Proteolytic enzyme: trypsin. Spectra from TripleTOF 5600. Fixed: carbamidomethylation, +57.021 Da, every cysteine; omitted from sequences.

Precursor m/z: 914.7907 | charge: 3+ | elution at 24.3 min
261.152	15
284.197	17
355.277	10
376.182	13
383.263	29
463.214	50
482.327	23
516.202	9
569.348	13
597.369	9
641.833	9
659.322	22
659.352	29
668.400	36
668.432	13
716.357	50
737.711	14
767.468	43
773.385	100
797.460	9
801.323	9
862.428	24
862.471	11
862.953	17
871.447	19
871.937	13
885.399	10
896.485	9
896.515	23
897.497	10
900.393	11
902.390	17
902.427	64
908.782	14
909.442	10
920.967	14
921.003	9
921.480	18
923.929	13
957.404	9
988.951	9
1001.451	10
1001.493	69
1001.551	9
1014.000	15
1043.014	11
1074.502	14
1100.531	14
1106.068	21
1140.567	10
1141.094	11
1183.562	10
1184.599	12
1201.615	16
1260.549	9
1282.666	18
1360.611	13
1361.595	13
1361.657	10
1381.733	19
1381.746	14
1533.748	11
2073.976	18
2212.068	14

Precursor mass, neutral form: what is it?
2741.350 Da [(m/z − 1.00728) × 3].

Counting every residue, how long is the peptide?
27 residues.

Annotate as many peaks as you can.
261.152 → y2
284.197 → b3
376.182 → y3
383.263 → b4
463.214 → y4
482.327 → b5
597.369 → b6
668.400 → b7
716.357 → y7
767.468 → b8
773.385 → y8
885.399 → y9-17
896.515 → b9
902.427 → y9
908.782 → precursor-18^3
923.929 → y18^2
1001.493 → y10
1183.562 → b12
1184.599 → y12-17
1201.615 → y12
1282.666 → b13
1361.657 → y13
1381.733 → b14

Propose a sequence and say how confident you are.
VALVVDAVEGDDVVCTVVEGGPVSDNK
Certainty: near certain

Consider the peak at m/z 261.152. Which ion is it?
The ion y2 gives the peak at m/z 261.152; it corresponds to the last 2 residues (NK), charge 1+.

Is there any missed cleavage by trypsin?
No missed cleavages.

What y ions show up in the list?
y2, y3, y4, y7, y8, y9, y10, y12, y13 and y18.

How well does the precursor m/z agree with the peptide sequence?
+2.7 ppm, based on a calculated m/z of 914.7883.